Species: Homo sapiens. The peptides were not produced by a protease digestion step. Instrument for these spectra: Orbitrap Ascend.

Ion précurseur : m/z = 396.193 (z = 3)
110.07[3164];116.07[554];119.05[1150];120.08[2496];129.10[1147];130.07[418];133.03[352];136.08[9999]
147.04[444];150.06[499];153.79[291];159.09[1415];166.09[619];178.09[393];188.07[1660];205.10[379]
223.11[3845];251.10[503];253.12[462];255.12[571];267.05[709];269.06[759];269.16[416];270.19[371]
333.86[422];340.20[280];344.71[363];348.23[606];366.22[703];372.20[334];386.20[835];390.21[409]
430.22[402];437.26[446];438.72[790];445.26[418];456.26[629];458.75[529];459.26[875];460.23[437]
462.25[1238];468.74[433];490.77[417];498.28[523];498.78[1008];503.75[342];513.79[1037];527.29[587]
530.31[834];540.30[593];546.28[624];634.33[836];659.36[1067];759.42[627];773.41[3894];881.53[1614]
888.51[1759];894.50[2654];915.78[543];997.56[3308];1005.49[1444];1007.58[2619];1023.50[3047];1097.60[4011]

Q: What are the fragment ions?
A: y1 at 166.09, y2 at 253.12, y4 at 546.28, y5 at 659.36, y6 at 773.41, y7(2+) at 468.74, y8 at 1023.50, b2 at 251.10, y7-NH3(2+) at 460.23, y8-H2O at 1005.49, a2 at 223.11, int IR at 270.19, imm H at 110.07, imm F at 120.08, imm Y at 136.08

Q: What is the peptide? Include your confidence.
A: YSYNIRHSF
Probability correct: 99%

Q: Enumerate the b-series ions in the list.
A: b2.

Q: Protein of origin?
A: DNA primase large subunit (PRIM2, P49643), residues 345 to 353.

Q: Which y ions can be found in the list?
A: y1, y2, y4, y5, y6, y7 and y8.

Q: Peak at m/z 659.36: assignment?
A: m/z 659.36 corresponds to y5, i.e. the last 5 residues (IRHSF), charge 1+.